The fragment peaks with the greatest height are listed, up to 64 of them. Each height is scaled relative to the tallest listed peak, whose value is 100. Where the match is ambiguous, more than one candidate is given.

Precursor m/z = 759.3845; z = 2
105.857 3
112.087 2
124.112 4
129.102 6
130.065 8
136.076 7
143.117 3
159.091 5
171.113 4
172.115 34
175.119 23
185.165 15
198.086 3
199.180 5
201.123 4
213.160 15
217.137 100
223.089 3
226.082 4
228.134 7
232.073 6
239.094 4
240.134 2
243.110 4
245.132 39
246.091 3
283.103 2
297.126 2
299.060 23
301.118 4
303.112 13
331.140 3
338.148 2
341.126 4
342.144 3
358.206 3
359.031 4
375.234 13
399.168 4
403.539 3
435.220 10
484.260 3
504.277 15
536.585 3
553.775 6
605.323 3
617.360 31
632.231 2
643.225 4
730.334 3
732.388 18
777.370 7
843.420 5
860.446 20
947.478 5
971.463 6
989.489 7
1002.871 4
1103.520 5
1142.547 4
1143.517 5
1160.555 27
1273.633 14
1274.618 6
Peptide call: MIIGNEQDLESLR
Probability: 99%
Modified residues: none | Molecular formula: C63H108N18O23S | Mass error: -0.7 ppm | Intensity explained: 55% | Backbone bonds with an ion: 9 of 12 | Order not fixed by the main ion series: M1-I2, G4-N5, S11-L12
Explained peaks:
| m/z | ion |
|---|---|
| 112.09 | imm R-NH3 |
| 143.12 | int(IG-CO) |
| 171.11 | int(IG) |
| 175.12 | y1 |
| 201.12 | int(SL) |
| 217.14 | a2 |
| 245.13 | b2 |
| 358.21 | y3-NH3 |
| 375.23 | y3 |
| 504.28 | y4 |
| 617.36 | y5 |
| 732.39 | y6 |
| 843.42 | y7-NH3 |
| 860.45 | y7 |
| 989.49 | y8 |
| 1142.55 | y10-H2O |
| 1160.56 | y10 |
| 1273.63 | y11 |

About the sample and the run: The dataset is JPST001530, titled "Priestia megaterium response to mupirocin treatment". In terms of species, the sample is from Priestia megaterium NBRC 15308 = ATCC 14581. Sample details: strain: NBRC 15308 (ATCC 14581). The proteins had been digested by trypsin. The peptides were measured on Q Exactive.